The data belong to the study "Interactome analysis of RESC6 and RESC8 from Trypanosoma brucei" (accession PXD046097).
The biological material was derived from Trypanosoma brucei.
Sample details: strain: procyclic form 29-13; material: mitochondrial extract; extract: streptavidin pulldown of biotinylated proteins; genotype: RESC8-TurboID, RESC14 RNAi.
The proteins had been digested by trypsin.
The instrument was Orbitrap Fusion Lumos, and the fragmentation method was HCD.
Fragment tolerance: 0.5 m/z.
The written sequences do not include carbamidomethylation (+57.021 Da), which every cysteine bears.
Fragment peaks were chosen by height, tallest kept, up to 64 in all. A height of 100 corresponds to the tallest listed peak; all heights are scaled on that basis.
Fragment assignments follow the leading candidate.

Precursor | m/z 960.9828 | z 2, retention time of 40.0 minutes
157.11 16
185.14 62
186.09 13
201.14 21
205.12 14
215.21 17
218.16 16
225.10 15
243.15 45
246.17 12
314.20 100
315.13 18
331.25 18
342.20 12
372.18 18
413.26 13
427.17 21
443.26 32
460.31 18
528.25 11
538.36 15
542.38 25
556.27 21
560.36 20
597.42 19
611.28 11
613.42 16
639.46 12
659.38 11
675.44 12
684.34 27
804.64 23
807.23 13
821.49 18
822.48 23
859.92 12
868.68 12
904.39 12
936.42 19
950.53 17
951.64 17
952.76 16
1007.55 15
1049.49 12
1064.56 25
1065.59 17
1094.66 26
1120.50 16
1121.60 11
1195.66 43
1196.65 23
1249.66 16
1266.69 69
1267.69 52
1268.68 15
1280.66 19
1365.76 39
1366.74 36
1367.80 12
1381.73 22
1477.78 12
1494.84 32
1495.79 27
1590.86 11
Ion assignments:
- y2 +AK, 218.16
- y3 +L, 331.25
- y4 +E, 460.31
- y5 +H, 597.42
- y6 +S, 684.34
- y7 +H, 821.49
- y8 +E, 950.53
- y9 +N, 1064.56
- y10 +M, 1195.66
- y11 +A, 1266.69
- y12 +V, 1365.76
- y13 +E, 1494.84
- y14++ +L, 804.64
- y16++ +AE, 904.39
- b2 +IA, 185.14
- b3 +E, 314.20
- b4 +L, 427.17
- b5 +E, 556.27
- b14, 1590.86
- y2-NH3, 201.14
- y4-NH3, 443.26
- y11-NH3, 1249.66
- y13-NH3, 1477.78
- b5-H2O, 538.36
- a2, 157.11
- a5, 528.25
- y9 M+1, 1065.59
- y10 M+1, 1196.65
- y11 M+1, 1267.69
- y12 M+1, 1366.74
- y13 M+1, 1495.79
Peptide call: IAELEVAMNEHSHELAK
How sure: high
PTMs: none; Theoretical neutral mass: 1919.9411 Da; Bonds covered: 15 of 16; Measured neutral mass: 1919.951 Da; Residues the ladder does not order: A16-K17